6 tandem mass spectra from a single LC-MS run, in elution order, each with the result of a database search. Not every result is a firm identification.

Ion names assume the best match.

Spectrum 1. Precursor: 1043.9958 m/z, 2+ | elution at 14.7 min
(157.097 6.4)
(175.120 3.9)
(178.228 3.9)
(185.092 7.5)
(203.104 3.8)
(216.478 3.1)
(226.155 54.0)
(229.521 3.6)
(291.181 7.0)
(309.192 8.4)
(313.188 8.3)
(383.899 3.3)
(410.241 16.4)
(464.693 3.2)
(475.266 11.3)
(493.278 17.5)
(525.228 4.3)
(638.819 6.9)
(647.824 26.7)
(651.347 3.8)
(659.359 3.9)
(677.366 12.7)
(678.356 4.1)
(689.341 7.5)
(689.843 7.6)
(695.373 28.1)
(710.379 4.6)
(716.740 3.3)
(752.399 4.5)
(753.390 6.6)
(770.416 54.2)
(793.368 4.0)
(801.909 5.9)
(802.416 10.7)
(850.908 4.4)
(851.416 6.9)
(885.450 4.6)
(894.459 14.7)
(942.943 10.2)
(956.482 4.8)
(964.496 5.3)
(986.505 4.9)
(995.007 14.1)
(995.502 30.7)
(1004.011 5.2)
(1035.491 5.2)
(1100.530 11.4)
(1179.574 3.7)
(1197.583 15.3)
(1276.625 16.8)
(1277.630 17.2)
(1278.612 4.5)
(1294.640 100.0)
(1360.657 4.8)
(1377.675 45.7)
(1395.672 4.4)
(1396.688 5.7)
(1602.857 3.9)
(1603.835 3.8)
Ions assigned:
y1 175.120
b2-H2O 185.092
b2 203.104
internal PK 226.155
internal SPK 313.188
internal PSPK 410.241
internal PPGSGE 525.228
y13-H2O++ 638.819
y13++ 647.824
y14-H3PO4++ 689.341
y14-H3PO4++ isotope 689.843
b7-H3PO4 695.373
y7-H2O 752.399
y7-NH3 753.390
y7 770.416
y15-H2O++ 793.368
y16-H3PO4++ 801.909
y16-H3PO4++ isotope 802.416
y16++ 850.908
y16++ isotope 851.416
y18++ 942.943
y9 956.482
p-H3PO4++ 995.007
p-H3PO4++ isotope 995.502
p-NH3++ 1035.491
y11 1100.530
y12-H2O 1179.574
y12 1197.583
y13-H2O 1276.625
y13-NH3 1277.630
y13 1294.640
y14-H3PO4 1377.675
Best match: TTPSPKT(ph)PPGSGEPPKSGER (prob. 0.90)
Chemical formula: C85H140N25O34P
Precursor error: +1.8 ppm
Backbone bonds with an ion: 8 of 19
Order not fixed by the main ion series: P3-S4, P5-T7, G10-S11, G12-E13, P14-E19

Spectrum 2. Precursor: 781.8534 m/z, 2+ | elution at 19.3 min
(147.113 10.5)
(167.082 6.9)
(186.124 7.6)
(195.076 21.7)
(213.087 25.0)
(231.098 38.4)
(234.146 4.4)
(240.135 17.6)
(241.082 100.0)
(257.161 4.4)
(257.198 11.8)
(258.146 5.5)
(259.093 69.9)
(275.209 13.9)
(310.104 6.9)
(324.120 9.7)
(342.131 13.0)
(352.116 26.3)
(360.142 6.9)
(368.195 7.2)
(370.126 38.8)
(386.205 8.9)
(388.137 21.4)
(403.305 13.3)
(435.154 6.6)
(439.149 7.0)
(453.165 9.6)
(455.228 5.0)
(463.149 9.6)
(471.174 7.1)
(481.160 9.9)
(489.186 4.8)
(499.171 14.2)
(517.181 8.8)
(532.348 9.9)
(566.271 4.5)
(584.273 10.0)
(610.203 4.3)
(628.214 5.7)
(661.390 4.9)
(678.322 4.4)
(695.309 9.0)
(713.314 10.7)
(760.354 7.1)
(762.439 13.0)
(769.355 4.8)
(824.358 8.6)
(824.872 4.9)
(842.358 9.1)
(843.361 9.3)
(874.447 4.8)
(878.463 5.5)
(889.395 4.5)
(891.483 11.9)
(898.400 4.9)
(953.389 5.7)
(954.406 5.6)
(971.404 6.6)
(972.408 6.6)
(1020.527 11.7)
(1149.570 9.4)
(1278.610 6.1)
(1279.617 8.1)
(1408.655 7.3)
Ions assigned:
y1 147.113
y2 234.146
y9 878.463
Best match: LSTS(ph)SETVNSTAASK (prob. 0.20); else LSTSS(ph)ETVNSTAASK (prob. 0.20); else LS(ph)TSSETVNSTAASK (prob. 0.05); else LST(ph)SSETVNSTAASK (prob. 0.05)
The peaks do not settle the modification site.

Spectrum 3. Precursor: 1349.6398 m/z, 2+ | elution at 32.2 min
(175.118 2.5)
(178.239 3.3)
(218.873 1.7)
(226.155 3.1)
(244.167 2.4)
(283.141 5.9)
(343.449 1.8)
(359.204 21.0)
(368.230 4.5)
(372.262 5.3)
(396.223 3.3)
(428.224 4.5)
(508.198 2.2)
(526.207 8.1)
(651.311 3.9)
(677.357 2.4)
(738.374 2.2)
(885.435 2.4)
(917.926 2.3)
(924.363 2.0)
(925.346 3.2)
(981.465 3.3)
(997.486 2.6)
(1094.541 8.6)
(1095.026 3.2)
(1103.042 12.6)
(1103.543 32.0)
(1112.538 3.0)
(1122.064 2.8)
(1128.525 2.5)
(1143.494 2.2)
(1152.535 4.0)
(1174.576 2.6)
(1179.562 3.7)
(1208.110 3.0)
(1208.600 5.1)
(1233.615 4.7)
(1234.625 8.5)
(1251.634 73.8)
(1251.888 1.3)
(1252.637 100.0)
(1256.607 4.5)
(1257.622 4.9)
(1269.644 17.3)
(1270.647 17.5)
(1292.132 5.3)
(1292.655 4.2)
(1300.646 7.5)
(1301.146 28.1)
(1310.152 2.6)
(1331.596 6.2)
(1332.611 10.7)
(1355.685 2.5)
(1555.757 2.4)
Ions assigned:
y2-H2O 226.155
y2 244.167
b4 283.141
a5 368.230
y3 372.262
b5 396.223
b8 677.357
y9-NH3 997.486
y23-H3PO4++ 1103.042
y23-H3PO4++ isotope 1103.543
y11 1128.525
y23-NH3++ 1143.494
b13-H3PO4 1174.576
y25-H3PO4++ 1208.110
y13 1256.607
p-H3PO4++ 1300.646
y14 1355.685
Best match: GGAPLPPSGS(ph)KDQAVGAGGEFGGHDKPK (prob. 0.70); else GGAPLPPS(ph)GSKDQAVGAGGEFGGHDKPK (prob. 0.20)
The peaks do not settle the modification site.

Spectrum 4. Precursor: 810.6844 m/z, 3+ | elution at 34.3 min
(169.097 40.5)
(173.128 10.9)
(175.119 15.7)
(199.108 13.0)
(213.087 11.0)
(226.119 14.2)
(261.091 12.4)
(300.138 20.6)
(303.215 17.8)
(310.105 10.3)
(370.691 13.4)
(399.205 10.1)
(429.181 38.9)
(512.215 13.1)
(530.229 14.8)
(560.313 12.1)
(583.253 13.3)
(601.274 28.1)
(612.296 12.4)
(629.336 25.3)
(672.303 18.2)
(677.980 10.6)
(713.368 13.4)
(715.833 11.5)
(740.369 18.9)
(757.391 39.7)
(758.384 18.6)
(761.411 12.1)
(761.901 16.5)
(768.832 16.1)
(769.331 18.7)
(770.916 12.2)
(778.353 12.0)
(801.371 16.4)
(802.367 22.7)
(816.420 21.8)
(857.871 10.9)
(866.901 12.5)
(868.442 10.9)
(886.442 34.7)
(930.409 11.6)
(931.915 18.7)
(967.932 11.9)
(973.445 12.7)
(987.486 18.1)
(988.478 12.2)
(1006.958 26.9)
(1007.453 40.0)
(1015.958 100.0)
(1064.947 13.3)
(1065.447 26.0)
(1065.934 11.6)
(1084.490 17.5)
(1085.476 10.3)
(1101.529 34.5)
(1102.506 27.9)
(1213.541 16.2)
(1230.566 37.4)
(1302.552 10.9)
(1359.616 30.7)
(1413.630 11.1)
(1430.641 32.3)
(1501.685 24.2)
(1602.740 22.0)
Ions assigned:
internal PA 169.097
internal ME 261.091
internal PAM 300.138
y2 303.215
b3 399.205
internal PAME 429.181
internal PAMET 530.229
y4 560.313
b5 601.274
y5-H3PO4 629.336
y12-H3PO4++ 715.833
y6-H3PO4 757.391
y7-H3PO4 886.442
y16-H3PO4++ 931.915
b9 973.445
y8-H3PO4 987.486
y18-H3PO4++ 1015.958
y18++ 1064.947
y18++ isotope 1065.447
b10-H2O 1084.490
y8 1085.476
y9-H3PO4 1101.529
b10 1102.506
b11-H2O 1213.541
y10-H3PO4 1230.566
y11-H3PO4 1359.616
y12-H3PO4 1430.641
y13-H3PO4 1501.685
y14-H3PO4 1602.740
Best match: (ac)-MKPAMETAAEENTEQS(ph)QERK (prob. 0.99)
Chemical formula: C94H157N28O41PS2
Precursor error: +3.0 ppm
Backbone bonds with an ion: 8 of 19
Order not fixed by the main ion series: M1-K2, A4-M5, E6-A9, E11-N12, T13-S16, Q17-E18, R19-K20

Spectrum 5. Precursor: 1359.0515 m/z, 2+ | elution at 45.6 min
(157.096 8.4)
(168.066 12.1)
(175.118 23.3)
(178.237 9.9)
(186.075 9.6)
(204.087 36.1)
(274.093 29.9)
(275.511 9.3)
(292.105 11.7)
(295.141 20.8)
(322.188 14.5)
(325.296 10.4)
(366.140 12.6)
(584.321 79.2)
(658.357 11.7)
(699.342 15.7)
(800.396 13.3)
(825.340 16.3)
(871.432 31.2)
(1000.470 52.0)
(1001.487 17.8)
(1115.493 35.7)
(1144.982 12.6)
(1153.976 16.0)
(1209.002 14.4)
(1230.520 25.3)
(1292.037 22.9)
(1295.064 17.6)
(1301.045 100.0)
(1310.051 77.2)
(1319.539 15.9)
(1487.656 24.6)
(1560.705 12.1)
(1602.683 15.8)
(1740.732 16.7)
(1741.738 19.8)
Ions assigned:
a2 157.096
y1 175.118
b3-H2O 295.141
y2 322.188
y4 584.321
y5 699.342
y6 800.396
y7 871.432
y8 1000.470
y9 1115.493
y21-H3PO4++ 1153.976
y10 1230.520
p-H3PO4++ 1310.051
y12 1487.656
y13 1602.683
Best match: SPQGSSES(ph)TSSDKEDDEATDYVFR (prob. 0.15); else SPQGSSESTSS(ph)DKEDDEATDYVFR (prob. 0.15); else SPQGSS(ph)ESTSSDKEDDEATDYVFR (prob. 0.15); else SPQGS(ph)SESTSSDKEDDEATDYVFR (prob. 0.15)
The peaks do not settle the modification site.

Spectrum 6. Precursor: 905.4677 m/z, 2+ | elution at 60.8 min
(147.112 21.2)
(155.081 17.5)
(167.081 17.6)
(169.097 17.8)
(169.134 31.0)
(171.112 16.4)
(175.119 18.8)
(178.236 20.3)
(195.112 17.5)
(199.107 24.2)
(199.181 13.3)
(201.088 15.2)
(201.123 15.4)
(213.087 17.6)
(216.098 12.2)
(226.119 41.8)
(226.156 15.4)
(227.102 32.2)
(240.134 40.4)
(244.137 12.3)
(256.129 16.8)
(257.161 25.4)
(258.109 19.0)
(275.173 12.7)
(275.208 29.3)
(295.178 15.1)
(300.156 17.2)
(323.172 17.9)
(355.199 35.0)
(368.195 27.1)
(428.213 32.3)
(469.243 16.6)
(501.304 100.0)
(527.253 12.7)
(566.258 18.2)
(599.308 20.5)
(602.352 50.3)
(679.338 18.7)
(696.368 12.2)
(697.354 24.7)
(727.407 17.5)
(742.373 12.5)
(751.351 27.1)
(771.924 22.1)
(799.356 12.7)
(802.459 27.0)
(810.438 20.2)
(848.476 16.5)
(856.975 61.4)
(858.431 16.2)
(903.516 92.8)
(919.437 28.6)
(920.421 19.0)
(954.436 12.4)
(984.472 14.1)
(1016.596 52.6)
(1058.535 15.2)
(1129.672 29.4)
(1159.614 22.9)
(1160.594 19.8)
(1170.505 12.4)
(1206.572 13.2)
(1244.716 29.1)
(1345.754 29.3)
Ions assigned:
y1 147.112
b2 171.112
b3-H2O 240.134
y2 275.208
internal PEK 355.199
b4-H2O 368.195
b5-H3PO4 469.243
y4 501.304
y5 602.352
b7-H3PO4 696.368
y7 802.459
y8 903.516
y9 1016.596
y10 1129.672
Best match: GISQT(ph)NLITTVTPEKK (prob. 0.55); else GIS(ph)QTNLITTVTPEKK (prob. 0.35)
The peaks do not settle the modification site.

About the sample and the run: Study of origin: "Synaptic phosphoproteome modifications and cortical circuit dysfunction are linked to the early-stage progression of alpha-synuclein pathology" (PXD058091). Species sampled: Mus musculus. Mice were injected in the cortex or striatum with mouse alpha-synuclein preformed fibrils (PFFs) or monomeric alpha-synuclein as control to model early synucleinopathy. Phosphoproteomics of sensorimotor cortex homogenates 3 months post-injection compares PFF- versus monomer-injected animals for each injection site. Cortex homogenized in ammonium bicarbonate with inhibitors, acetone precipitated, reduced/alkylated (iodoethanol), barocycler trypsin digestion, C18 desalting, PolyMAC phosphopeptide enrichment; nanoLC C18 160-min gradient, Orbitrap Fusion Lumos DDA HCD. The sample: strain: C57; material: sensorimotor cortex homogenate; treatment: monomeric alpha-synuclein (control); time: 3 months post-injection; extract: phosphopeptide enrichment (PolyMAC). Protein cleavage by trypsin. How were the spectra acquired? On Orbitrap Fusion Lumos, using HCD.